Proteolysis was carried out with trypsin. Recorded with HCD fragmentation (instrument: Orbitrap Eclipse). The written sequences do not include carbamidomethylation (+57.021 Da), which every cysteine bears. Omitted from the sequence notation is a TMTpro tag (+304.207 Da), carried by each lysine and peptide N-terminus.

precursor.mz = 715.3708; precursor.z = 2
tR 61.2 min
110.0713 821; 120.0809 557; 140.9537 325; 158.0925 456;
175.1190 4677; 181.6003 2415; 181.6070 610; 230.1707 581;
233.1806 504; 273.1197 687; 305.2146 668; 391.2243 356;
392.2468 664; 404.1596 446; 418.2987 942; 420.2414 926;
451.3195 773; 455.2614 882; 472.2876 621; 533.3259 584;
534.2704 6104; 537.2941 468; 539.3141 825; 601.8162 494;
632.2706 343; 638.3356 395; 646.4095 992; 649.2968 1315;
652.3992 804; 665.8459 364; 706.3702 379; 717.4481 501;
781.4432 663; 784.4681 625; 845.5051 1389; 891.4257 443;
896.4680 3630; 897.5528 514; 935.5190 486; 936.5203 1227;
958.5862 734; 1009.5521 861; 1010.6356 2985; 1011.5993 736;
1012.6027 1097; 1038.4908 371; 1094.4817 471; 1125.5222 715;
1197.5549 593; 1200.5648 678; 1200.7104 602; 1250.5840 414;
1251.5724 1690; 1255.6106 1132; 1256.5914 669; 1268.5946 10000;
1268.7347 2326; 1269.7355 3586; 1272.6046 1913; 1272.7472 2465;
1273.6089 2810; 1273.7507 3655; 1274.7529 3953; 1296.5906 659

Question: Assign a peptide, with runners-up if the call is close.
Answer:
* SFLEDLMDR (prob. 99%)

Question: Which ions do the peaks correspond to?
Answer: 120.0809 is imm(F), 158.0925 is y1-NH3+, 175.1190 is y1+, 273.1197 is y2-NH3+, 305.2146 is tag ion, 392.2468 is b1+, 404.1596 is y3-NH3+, 534.2704 is y4+, 539.3141 is b2+, 632.2706 is y5-NH3+, 649.2968 is y5+, 652.3992 is b3+, 706.3702 is parent-H2O++, 781.4432 is b4+, 891.4257 is y7+, 896.4680 is b5+, 1009.5521 is b6+, 1038.4908 is y8+, 1255.6106 is b8+

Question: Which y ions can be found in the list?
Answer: y1, y4, y5, y7 and y8.

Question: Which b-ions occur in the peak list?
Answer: b1, b2, b3, b4, b5, b6 and b8.

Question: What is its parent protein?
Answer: Metal cation symporter ZIP14 (Slc39a14, Q75N73), residues 40 to 48.